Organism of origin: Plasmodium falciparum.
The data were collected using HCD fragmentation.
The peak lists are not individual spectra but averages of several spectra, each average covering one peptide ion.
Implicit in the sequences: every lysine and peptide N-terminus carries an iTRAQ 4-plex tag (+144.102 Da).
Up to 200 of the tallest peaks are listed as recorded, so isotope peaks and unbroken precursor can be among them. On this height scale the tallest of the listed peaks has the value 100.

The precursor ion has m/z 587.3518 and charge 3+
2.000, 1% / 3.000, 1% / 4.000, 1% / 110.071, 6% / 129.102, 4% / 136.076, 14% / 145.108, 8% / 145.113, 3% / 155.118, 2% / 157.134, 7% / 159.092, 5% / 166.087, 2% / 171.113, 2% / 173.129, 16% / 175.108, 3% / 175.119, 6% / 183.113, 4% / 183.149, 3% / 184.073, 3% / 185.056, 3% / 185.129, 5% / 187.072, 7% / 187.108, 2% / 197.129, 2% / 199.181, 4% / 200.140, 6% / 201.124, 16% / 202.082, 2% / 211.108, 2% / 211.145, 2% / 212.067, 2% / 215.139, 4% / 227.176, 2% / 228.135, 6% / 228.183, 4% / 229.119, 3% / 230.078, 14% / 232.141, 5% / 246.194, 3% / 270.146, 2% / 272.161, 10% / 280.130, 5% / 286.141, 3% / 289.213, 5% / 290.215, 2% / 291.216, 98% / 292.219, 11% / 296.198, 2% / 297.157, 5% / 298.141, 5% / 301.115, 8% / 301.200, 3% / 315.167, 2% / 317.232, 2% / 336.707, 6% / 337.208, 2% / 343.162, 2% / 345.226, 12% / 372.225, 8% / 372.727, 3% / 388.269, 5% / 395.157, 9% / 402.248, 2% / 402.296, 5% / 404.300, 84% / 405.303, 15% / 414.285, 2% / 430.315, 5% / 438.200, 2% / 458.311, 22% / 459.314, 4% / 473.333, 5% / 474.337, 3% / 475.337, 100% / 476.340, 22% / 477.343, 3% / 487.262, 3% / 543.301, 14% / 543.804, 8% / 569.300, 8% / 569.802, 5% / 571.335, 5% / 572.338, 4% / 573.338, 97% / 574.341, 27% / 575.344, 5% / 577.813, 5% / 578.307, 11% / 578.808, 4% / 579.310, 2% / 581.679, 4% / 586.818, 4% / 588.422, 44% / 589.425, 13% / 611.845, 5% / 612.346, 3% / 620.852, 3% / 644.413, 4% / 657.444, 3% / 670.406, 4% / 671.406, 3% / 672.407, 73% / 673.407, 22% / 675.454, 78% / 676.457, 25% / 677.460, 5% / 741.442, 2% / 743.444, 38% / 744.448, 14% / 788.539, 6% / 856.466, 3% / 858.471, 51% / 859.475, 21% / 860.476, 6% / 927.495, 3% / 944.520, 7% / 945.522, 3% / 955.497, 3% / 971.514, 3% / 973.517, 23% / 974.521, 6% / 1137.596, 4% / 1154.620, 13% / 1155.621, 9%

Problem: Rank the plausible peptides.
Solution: SLLDVADNLSLAIK
Posterior probability: 99%

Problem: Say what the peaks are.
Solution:
- cleaved tag, 145.108
- internal-LA-28, 157.134
- internal-VA, 171.113
- internal-LS-28, 173.129
- internal-LS-18, 183.113
- internal-LA, 185.129
- internal-AD, 187.072
- internal-LL-28, 199.181
- internal-NL-28, 200.140
- internal-LS, 201.124
- internal-DN-28, 202.082
- internal-LL, 227.176
- internal-NL, 228.135
- internal-LD, 229.119
- internal-DN, 230.078
- b1, 232.141
- internal-SLA, 272.161
- internal-DVA, 286.141
- y1, 291.216
- y1 M+1, 292.219
- internal-NLS-18, 297.157
- internal-ADN, 301.115
- internal-NLS, 315.167
- a2, 317.232
- internal-DNL, 343.162
- b2, 345.226
- y2, 404.300
- y2 M+1, 405.303
- a3, 430.315
- b3, 458.311
- b3 M+1, 459.314
- y3, 475.337
- y3 M+1, 476.340
- y3 M+2, 477.343
- b4, 573.338
- b4 M+1, 574.341
- b4 M+2, 575.344
- p-17(3+), 581.679
- a5, 644.413
- y5-18, 657.444
- b5, 672.407
- b5 M+1, 673.407
- y5, 675.454
- y5 M+1, 676.457
- y5 M+2, 677.460
- b6, 743.444
- b6 M+1, 744.448
- y6, 788.539
- b7, 858.471
- b7 M+1, 859.475
- b7 M+2, 860.476
- b10-18, 1154.620
- b10-18 M+1, 1155.621

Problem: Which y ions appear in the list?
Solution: y1, y2, y3, y5 and y6.

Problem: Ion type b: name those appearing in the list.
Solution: b1, b2, b3, b4, b5, b6 and b7.

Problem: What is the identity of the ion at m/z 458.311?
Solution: The peak at m/z 458.311 comes from b3, that is, the first 3 residues (SLL), charge 1+.